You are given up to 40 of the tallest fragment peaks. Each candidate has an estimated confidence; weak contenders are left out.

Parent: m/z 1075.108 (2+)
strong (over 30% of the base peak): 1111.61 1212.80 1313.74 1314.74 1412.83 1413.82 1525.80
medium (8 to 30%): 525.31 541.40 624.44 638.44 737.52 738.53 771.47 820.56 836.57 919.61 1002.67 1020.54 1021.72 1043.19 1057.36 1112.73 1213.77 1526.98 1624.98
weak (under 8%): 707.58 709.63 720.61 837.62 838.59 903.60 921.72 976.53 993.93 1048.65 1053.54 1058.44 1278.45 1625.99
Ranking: {"VPVTGAVIVTTPQDIALIDAR": "about even, 45%", "VPVTGAVIVTTPQDIALLDAR": "about even, 45%"}
Ions assigned (top candidate): 1111.61 = y10, 1313.74 = y12, 1412.83 = y13, 1525.80 = y14, 1212.80 = y11, 1314.74 = y12 isotope, 1413.82 = y13 isotope, 1112.73 = y10 isotope, 1526.98 = y14 isotope, 1213.77 = y11 isotope, 737.52 = b8, 525.31 = b6, 624.44 = b7, 1020.54 = b11-H2O, 836.57 = b9, 919.61 = b10-H2O, 771.47 = y7, 738.53 = b8 isotope, 1624.98 = y15, 1021.72 = b11-H2O isotope, 1625.99 = y15 isotope, 837.62 = b9 isotope, 709.63 = a8

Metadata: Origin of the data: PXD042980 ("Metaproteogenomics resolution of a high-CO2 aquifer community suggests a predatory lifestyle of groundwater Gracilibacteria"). Conditions of this sample: organism: groundwater microbial community; material: filtered groundwater biomass; setting: high-CO2 cold-water geyser groundwater; extract: SDS protein extract, in-gel tryptic digest. Digestion: trypsin. Acquisition: CID on LTQ Orbitrap Elite. The fragment scans are low resolution (about ±0.5 m/z).